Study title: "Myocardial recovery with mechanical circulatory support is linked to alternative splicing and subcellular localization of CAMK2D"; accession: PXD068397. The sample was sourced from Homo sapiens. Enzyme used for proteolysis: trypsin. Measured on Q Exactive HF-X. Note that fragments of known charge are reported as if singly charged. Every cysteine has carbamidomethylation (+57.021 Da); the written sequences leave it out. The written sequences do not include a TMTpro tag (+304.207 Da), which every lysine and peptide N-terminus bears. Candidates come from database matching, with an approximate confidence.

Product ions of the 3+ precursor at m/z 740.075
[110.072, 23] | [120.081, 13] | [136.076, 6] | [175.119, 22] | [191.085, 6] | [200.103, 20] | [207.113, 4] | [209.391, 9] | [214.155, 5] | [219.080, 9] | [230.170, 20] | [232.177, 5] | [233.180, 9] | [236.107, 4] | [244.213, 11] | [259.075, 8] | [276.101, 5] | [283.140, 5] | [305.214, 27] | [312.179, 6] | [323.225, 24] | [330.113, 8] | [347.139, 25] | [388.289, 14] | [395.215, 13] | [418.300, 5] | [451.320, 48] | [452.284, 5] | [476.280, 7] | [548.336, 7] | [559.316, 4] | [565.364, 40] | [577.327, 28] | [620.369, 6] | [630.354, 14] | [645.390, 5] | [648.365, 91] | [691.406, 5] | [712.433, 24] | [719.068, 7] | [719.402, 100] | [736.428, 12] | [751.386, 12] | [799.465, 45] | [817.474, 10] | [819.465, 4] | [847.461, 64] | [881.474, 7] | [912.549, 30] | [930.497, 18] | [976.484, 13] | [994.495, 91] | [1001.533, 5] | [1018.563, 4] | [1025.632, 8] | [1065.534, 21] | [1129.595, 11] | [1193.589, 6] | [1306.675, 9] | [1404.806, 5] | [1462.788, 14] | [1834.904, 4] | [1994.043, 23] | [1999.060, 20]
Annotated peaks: b5 (719.402) | b4 (648.365) | b7 (994.495) | b6 (847.461) | y1 (451.320) | y4 (799.465) | y2 (565.364) | y5 (912.549) | b3 (577.327) | cleaved tag (305.214) | internal AQM[+15.9949] (347.139) | y3 (712.433) | b8 (1065.534) | internal AQ (200.103) | b7-CH4SO (930.497) | b4-H2O (630.354) | b7-H2O (976.484) | imm. F (120.081) | b9-CH4SO (1129.595) | b10 (1306.675) | internal M[+15.9949]A (219.080) | y6 (1025.632) | y2-NH3 (548.336) | b2 (476.280) | internal M[+15.9949]A-CO (191.085) | a4 (620.369) | b9 (1193.589) | internal QM[+15.9949] (276.101) | b8-CH4SO (1001.533) | a5 (691.406) | a6 (819.465) | b3-H2O (559.316)
Assignment: GNTAAQM[+15.9949]AQILSFNK (almost certain)
Elemental formula: C84[13C]14H162N22[15N]4O29S
From protein: Serpin B6 (SERPINB6, P35237)
Position in protein: 47-61
Species: Homo sapiens